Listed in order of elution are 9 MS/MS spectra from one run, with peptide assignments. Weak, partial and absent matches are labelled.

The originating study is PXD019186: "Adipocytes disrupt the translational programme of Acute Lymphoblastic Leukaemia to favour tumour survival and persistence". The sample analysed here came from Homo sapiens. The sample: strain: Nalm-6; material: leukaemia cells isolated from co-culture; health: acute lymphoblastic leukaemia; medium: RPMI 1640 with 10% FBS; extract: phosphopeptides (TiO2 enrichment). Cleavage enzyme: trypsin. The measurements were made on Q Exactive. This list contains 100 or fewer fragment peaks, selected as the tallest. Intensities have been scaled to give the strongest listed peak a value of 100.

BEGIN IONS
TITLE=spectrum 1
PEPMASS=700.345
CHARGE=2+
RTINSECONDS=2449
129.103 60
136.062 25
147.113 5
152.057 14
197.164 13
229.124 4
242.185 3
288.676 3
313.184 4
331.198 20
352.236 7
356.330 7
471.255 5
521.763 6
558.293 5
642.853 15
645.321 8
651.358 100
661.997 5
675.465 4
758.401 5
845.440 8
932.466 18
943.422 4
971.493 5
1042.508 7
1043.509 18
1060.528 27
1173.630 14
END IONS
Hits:
- KIQSSLSSAS[Phospho]PSK	fairly confident, 95%
PTMs: phosphorylation on S10
Measured neutral mass: 1398.675 Da
Order taken from the database: K1-I2, Q3-S4, S5-S10, P11-S12
Ions assigned:
precursor-H3PO4++: 651.358
y1-H2O: 129.103
y11-H3PO4: 1060.528
y3: 331.198
y10-H3PO4: 932.466
y12-H3PO4: 1173.630
y7-H3PO4: 645.321
y9-H3PO4: 845.440
b3-H2O: 352.236
y1: 147.113
y5-H3PO4: 471.255
y6-H3PO4: 558.293
y8-H3PO4: 758.401
y9: 943.422
y3-H2O: 313.184
b2: 242.185

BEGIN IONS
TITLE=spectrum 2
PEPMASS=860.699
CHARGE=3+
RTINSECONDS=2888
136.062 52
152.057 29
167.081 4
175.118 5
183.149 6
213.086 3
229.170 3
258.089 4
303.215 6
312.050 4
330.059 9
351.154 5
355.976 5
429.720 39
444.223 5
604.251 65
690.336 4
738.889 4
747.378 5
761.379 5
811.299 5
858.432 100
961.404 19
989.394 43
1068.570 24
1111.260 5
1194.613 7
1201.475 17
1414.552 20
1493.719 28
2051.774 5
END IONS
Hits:
- RSEAC[Carbamidomethyl]PC[Carbamidomethyl]QPDSGS[Phospho]PLPAEEEKR	fairly confident, 90%
- RSEAC[Carbamidomethyl]PC[Carbamidomethyl]QPDS[Phospho]GSPLPAEEEKR	doubtful, 5%
PTMs: carbamidomethylation on C5, carbamidomethylation on C7 and phosphorylation on S13
Measured neutral mass: 2579.075 Da
Order taken from the database: R1-A4, C7-Q8, P9-D10, S11-S13, P14-L15
Ions assigned (best match):
y7: 858.432
b5: 604.251
b8: 989.394
y7++: 429.720
y14-H3PO4: 1493.719
y9: 1068.570
b13-H3PO4: 1414.552
b18-H3PO4++: 961.404
b10: 1201.475
y11-H3PO4: 1194.613
y2: 303.215
y6: 761.379
b6++: 351.154
b4: 444.223
y1: 175.118
internal-C[Carbamidomethyl]P: 258.089
y5: 690.336
internal-PD: 213.086

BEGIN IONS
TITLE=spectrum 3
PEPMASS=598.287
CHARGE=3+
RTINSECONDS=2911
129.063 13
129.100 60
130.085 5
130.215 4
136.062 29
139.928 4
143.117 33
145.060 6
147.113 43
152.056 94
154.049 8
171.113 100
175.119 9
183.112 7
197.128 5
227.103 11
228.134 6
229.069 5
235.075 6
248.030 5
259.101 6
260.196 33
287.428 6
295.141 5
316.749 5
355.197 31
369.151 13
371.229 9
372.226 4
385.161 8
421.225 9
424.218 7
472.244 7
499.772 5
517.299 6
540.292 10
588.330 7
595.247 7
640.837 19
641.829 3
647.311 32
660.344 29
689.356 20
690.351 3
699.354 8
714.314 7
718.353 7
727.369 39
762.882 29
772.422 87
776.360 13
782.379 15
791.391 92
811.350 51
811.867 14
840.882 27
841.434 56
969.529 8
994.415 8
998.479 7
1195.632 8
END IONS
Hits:
- LGAGGGSPEKS[Phospho]PSAQELK	confident, 98%
PTMs: phosphorylation on S11
Measured neutral mass: 1791.839 Da
Order taken from the database: L1-G2, G4-S7, P8-S11, P12-S13, Q15-E16
Ions assigned:
b2: 171.113
y17-H3PO4++: 791.391
y7: 772.422
y8-H3PO4: 841.434
y1: 147.113
y15-H3PO4++: 727.369
a2: 143.117
y2: 260.196
y11++: 647.311
internal-PEK: 355.197
y16-H3PO4++: 762.882
y16++: 811.867
y15++: 776.360
internal-PE: 227.103
y3-H2O: 371.229
y8-H3PO4++: 421.225
y11-H3PO4: 1195.632
y9-H3PO4: 969.529
b16-H3PO4++: 718.353
y5: 588.330
y4: 517.299
internal-GS: 145.060
y1-NH3: 130.085
y12-H3PO4++: 641.829

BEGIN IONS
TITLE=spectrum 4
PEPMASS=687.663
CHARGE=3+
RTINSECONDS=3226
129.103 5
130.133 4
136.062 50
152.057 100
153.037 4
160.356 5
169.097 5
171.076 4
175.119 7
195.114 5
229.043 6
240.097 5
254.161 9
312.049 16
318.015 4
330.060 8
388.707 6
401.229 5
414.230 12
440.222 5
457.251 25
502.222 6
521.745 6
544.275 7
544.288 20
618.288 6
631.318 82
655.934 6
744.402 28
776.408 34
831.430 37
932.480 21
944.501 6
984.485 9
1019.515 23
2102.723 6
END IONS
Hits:
- RPPGPTTS[Phospho]PASTSLSSPGQR	leaning, 70%
- RPPGPTT[Phospho]SPASTSLSSPGQR	doubtful, 15%
- RPPGPT[Phospho]TSPASTSLSSPGQR	doubtful, 10%
Measured neutral mass: 2059.967 Da
Ions assigned (best match):
y6: 631.318
y8: 831.430
b8-H3PO4: 776.408
y7: 744.402
y4: 457.251
y10: 1019.515
y9: 932.480
y5: 544.288
b2: 254.161
y1: 175.119
b10-H3PO4: 944.501
b8-H3PO4++: 388.707
b10++: 521.745
y4-NH3: 440.222
internal-PA: 169.097
internal-PP: 195.114

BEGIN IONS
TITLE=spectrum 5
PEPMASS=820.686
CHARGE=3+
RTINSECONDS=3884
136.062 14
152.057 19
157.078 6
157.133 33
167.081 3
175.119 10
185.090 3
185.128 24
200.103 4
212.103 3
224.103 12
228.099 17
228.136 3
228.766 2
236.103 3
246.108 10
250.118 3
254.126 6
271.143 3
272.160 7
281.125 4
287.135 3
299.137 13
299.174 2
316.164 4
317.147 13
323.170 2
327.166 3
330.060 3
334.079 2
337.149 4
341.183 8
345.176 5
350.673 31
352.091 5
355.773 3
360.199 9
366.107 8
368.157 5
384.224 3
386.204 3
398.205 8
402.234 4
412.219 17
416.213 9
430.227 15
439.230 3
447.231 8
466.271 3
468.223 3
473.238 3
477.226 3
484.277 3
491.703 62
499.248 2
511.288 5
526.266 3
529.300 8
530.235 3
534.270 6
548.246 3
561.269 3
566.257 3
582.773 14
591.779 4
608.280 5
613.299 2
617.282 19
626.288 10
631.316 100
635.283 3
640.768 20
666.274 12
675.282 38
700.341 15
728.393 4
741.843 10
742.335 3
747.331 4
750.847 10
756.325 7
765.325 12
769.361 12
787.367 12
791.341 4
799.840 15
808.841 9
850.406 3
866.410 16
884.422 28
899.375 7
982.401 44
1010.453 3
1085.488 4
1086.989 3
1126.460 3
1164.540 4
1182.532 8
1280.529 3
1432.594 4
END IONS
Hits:
- ALSSAVQAS[Phospho]PTSPGGSPSS[Phospho]PSSGQR	leaning, 70%
- ALSSAVQASPTS[Phospho]PGGSPSS[Phospho]PSSGQR	doubtful, 25%
Measured neutral mass: 2459.036 Da
Ions assigned (best match):
y6: 631.316
y9++: 491.703
y9: 982.401
y14-H2O++: 675.282
a2: 157.133
y7-H3PO4++: 350.673
y9-H3PO4: 884.422
b2: 185.128
y13++: 640.768
b5-H2O: 412.219
internal-SSA-H2O: 228.099
b5: 430.227
y7-H3PO4: 700.341
internal-SPGG: 299.137
y8-H3PO4: 787.367
y1: 175.119
internal-SSA: 246.108
y3: 360.199
b4-H2O: 341.183
b6: 529.300
internal-S[Phospho]PT: 366.107
y4: 447.231
b3: 272.160
b6-H2O: 511.288
internal-PSS[Phospho]: 352.091
internal-SSAV: 345.176
internal-QA: 200.103
y12-H3PO4: 1085.488
y6++: 316.164
b8: 728.393
a5: 402.234
y13-H3PO4++: 591.779
y11: 1126.460
internal-SP: 185.090
internal-SP-H2O: 167.081
internal-VQ: 228.136
internal-SAVQ: 386.204
internal-PGG: 212.103
y13: 1280.529
internal-PSS[Phospho]-H2O: 334.079
internal-AVQ: 299.174
y6-H2O: 613.299

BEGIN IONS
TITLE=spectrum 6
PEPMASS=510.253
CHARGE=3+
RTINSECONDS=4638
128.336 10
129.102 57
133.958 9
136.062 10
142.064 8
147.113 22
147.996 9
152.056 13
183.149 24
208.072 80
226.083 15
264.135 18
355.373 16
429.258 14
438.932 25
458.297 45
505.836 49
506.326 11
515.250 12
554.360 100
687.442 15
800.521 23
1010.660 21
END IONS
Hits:
- S[Phospho]SS[Phospho]PPILTKPTLK	tentative, 50%
- SS[Phospho]S[Phospho]PPILTKPTLK	doubtful, 30%
- S[Phospho]S[Phospho]SPPILTKPTLK	doubtful, 20%
Measured neutral mass: 1527.737 Da
Ions assigned (best match):
y10++: 554.360
y1-H2O: 129.102
y9++: 505.836
y4: 458.297
y7: 800.521
y1: 147.113
y9: 1010.660
y6: 687.442

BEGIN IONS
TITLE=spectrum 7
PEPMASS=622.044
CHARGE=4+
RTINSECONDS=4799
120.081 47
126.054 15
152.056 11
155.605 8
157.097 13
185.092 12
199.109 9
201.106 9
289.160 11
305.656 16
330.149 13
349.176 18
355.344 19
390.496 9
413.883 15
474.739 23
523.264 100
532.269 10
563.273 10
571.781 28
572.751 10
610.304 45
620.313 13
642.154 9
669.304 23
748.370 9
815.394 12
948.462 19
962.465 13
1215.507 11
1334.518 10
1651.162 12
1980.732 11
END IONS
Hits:
- IPMTPTSSFVSPPPPT[Phospho]ASPHSNR	tentative, 55%
- IPMTPTSSFVSPPPPTAS[Phospho]PHSNR	doubtful, 35%
Measured neutral mass: 2484.147 Da
Ions assigned (best match):
y10-H3PO4++: 523.264
immonium F: 120.081
y5: 610.304
y11-H3PO4++: 571.781
y12++: 669.304
y9-H3PO4++: 474.739
y9-H3PO4: 948.462
y6++: 349.176
y5++: 305.656
y12-H3PO4++: 620.313
b9: 962.465
internal-SP-CO: 157.097
internal-PMT: 330.149
b8: 815.394
internal-SP: 185.092
y2: 289.160
internal-TP: 199.109

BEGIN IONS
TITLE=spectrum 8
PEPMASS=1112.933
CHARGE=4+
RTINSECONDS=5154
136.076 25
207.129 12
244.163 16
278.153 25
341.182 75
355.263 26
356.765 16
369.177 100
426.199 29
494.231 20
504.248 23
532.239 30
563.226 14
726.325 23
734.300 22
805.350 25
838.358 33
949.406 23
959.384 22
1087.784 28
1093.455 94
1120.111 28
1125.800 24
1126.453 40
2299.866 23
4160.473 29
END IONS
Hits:
- [Gln->pyro-Glu]-QSGLYDSQNPPTVNNC[Carbamidomethyl]AQDRES[Phospho]PDGS[Phospho]YTEEQSQESEMK	doubtful, 15%
- [Gln->pyro-Glu]-QSGLYDSQNPPTVNNC[Carbamidomethyl]AQDRES[Phospho]PDGSY[Phospho]TEEQSQESEMK	doubtful, 10%
- [Gln->pyro-Glu]-QSGLYDSQNPPTVNNC[Carbamidomethyl]AQDRES[Phospho]PDGSYT[Phospho]EEQSQESEMK	doubtful, 10%
- [Gln->pyro-Glu]-QSGLYDSQNPPT[Phospho]VNNC[Carbamidomethyl]AQDRES[Phospho]PDGSYTEEQSQESEMK	doubtful, 10%
Measured neutral mass: 4447.703 Da
Ions assigned (best match):
b4: 369.177
a4: 341.182
y7: 838.358
b5: 532.239
immonium Y: 136.076
y2: 278.153
a5: 504.248
b7: 734.300
y4: 494.231

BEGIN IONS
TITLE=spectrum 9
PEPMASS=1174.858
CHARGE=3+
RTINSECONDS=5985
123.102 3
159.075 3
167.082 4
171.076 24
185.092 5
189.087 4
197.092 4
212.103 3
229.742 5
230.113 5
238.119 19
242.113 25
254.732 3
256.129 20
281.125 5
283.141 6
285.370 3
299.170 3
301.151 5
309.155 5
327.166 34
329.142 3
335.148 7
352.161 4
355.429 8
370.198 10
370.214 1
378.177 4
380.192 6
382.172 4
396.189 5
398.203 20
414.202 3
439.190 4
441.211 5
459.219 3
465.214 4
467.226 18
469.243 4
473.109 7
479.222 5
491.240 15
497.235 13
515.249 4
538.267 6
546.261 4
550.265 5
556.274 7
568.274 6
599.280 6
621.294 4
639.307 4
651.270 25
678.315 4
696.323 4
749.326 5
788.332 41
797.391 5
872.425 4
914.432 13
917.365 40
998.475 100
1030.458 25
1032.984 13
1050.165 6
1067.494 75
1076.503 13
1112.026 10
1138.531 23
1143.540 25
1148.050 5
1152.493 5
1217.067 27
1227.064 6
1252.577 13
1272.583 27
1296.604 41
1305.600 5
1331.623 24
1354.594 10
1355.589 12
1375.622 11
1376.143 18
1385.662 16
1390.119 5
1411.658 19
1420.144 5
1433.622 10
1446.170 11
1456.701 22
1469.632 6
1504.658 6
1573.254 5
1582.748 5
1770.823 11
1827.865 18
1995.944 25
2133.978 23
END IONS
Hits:
- STAPSAAASASASAAASS[Phospho]PAGGGAEALELLEHC[Carbamidomethyl]GVC[Carbamidomethyl]R	confident, 98%
PTMs: phosphorylation on S18, carbamidomethylation on C33 and carbamidomethylation on C36
Measured neutral mass: 3521.552 Da
Order taken from the database: S1-T2, A3-A6, S11-S18, P19-A20, G22-E25, G34-V35, C36-R37
Ions assigned:
y19++: 998.475
y6: 788.332
y7: 917.365
internal-APSA: 327.166
y10: 1272.583
y8: 1030.458
y9: 1143.540
y19: 1995.944
y5: 651.270
b3-H2O: 242.113
b2-H2O: 171.076
y12: 1456.701
internal-PSAAA: 398.203
internal-APS: 256.129
internal-APS-H2O: 238.119
y17: 1827.865
y11: 1385.662
y4: 491.240
y17++: 914.432
y21-H3PO4++: 1076.503
y20-H3PO4++: 1032.984
b6-H2O: 497.235
y16: 1770.823
y29++: 1433.622
y27++: 1354.594
y22-H3PO4++: 1112.026
y2: 335.148
internal-PAGG: 283.141
y31++: 1504.658
b7-H2O: 568.274
internal-LEH: 380.192
internal-SAA: 230.113
internal-PS: 185.092
y30-H3PO4++: 1420.144
internal-SAAA: 301.151
b10-H2O: 797.391
y22-NH3++: 1152.493
y28++: 1390.119
y27-H3PO4++: 1305.600
b8-H2O: 639.307
internal-PS-H2O: 167.082
b2: 189.087
b6: 515.249
internal-SA: 159.075
internal-SAA-H2O: 212.103